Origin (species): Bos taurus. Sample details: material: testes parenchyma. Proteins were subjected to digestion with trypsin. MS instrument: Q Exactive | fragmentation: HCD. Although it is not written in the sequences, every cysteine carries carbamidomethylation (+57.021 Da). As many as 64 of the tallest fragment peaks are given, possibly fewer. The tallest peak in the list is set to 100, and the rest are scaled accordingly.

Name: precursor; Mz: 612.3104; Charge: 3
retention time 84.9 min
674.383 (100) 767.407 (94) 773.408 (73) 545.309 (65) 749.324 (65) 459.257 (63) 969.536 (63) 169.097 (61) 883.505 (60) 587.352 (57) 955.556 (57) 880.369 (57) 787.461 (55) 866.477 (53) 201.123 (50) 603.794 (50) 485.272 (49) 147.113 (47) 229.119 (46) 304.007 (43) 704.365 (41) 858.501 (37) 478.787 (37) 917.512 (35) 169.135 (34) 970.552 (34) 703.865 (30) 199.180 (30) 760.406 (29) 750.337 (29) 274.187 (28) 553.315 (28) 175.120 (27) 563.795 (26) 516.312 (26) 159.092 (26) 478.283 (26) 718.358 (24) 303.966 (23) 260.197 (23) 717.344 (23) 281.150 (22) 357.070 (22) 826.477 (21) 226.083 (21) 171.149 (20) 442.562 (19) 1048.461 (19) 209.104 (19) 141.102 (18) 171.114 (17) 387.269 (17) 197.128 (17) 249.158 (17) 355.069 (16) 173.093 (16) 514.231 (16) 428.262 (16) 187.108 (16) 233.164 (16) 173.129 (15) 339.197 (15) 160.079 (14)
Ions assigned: y(1) 175.120, b(2) 209.104, y(2) 274.187, y(3) 387.269, y(9)^2 478.283, y(4) 516.312, y(5) 587.352, y(6) 674.383, b(6) 749.324, y(7) 787.461, y(8) 858.501, b(7) 880.369, y(9) 955.556, b(9) 1048.461
Hits:
1. AHTFYEMPALSAEIVR	99%
Share of listed intensity explained: 27% | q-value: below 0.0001 | From protein: E3 ubiquitin-protein ligase RNF213 (LOC509283, A0A3Q1LV49) | Taxon: Bos taurus | Neutral mass: 1833.909 Da | Residues whose order the peaks leave open: A1-H2, T3-E6